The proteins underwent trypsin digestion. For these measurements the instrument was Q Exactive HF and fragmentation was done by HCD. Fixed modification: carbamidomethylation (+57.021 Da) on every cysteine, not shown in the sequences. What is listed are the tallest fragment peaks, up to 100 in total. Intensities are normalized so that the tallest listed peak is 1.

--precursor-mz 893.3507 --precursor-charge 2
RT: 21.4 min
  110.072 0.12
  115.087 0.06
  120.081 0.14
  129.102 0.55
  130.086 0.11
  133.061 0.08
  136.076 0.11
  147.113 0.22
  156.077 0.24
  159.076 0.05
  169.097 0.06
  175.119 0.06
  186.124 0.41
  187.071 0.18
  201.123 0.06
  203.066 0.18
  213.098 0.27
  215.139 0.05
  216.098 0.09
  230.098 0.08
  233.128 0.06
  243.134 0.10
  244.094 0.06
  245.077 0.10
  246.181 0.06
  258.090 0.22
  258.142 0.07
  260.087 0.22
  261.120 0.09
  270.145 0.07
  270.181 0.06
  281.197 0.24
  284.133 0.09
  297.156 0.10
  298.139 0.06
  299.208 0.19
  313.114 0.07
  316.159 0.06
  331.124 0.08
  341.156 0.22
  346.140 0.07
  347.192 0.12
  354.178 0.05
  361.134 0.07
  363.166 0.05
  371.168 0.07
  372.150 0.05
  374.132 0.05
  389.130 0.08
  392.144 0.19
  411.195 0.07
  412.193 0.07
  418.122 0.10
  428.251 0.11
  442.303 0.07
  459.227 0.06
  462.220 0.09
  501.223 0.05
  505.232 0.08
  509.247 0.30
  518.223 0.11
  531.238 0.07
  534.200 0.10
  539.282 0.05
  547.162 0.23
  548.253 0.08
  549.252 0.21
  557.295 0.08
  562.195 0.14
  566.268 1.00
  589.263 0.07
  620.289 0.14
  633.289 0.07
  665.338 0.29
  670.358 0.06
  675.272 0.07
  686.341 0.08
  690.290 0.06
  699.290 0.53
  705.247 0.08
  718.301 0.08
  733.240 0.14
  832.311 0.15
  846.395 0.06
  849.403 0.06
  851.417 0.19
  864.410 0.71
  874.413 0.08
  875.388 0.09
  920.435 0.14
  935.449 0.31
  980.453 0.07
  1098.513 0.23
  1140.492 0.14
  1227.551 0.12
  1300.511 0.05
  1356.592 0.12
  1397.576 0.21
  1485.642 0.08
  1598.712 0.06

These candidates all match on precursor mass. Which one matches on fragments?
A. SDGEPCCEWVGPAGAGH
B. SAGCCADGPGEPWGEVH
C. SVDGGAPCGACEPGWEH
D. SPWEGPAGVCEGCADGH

A, SDGEPCCEWVGPAGAGH.

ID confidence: secure
Explained peaks: 110.072 [immonium H], 156.077 [y1], 203.066 [b2], 213.098 [y2], 260.087 [b3], 284.133 [y3], 297.156 [internal-PAGA], 341.156 [y4], 354.178 [internal-PAGAG], 361.134 [a4], 389.130 [b4], 412.193 [y5], 418.122 [internal-PCC], 509.247 [y6], 547.162 [internal-EPCC], 566.268 [y7], 665.338 [y8], 690.290 [y13-18(2+)], 699.290 [y13(2+)], 733.240 [internal-PCCEW], 832.311 [internal-PCCEWV], 851.417 [y9], 980.453 [y10], 1140.492 [y11], 1300.511 [y12], 1397.576 [y13]